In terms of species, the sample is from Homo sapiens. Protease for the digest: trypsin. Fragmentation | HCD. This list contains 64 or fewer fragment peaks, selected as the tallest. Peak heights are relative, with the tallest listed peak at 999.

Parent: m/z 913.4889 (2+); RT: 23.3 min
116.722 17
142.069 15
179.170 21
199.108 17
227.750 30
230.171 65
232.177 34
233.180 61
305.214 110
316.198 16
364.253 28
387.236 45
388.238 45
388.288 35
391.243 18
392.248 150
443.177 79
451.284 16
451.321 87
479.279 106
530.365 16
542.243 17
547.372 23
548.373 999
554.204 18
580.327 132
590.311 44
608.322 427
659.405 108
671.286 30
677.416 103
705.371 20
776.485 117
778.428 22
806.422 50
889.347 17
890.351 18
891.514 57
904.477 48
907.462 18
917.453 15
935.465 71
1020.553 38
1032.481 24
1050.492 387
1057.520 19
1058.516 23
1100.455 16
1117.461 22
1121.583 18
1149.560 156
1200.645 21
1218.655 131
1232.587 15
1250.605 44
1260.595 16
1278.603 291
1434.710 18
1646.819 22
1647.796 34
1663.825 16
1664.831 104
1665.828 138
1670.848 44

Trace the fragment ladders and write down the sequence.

Precursor m/z = 913.4889, charge = 2+, neutral mass = 1824.963 Da.

y ladder (C-terminus first), start = water + proton (19.018):
y1 451.321: +432.303 = K(+304.21)
y2 548.373: +97.052 = P
y3 677.416: +129.043 = E
y4 776.485: +99.069 = V
y5 891.514: +115.029 = D
y6 1020.553: +129.039 = E
y8 1218.655: +198.102 = a mass that would fit P + T
What remains between the final y ion and the whole peptide (MH+)? 607.32 = an unread stretch

b series from the N-terminal end, starting value H+ (1.007):
b1 392.248: +391.241 = S with the terminal +304.21
b2 479.279: +87.031 = S
b3 608.322: +129.043 = E
b4 705.371: +97.049 = P
b5 806.422: +101.051 = T
b6 935.465: +129.043 = E
b7 1050.492: +115.027 = D
b8 1149.560: +99.068 = V
b9 1278.603: +129.043 = E
Gap between the last b ion and the whole peptide (MH+, less water): 529.36 = a mass that would fit K(+304.21) + P

The assignment is [TMTpro]-SSEPTEDVEPK[TMTpro], and calculation gives its mass as 1824.960 Da.

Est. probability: 0.99
Ion assignments: y1 = 451.32; y2 = 548.37; y3 = 677.42; y4 = 776.49; y5 = 891.51; y6 = 1020.55; y8 = 1218.66; b1 = 392.25; b2 = 479.28; b3 = 608.32; b4 = 705.37; b5 = 806.42; b6 = 935.47; b7 = 1050.49; b8 = 1149.56; b9 = 1278.60; y2-H2O = 530.37; y3-H2O = 659.41; y8-H2O = 1200.65; b3-H2O = 590.31; b6-H2O = 917.45; b7-H2O = 1032.48; b9-H2O = 1260.60; a1 = 364.25; a2 = 451.28; a3 = 580.33; a5 = 778.43; a9 = 1250.61; precursor-H2O²⁺ = 904.48; internal PT = 199.11; internal PTED = 443.18; internal PTEDV = 542.24; internal PTEDVE = 671.29; tag ion = 305.21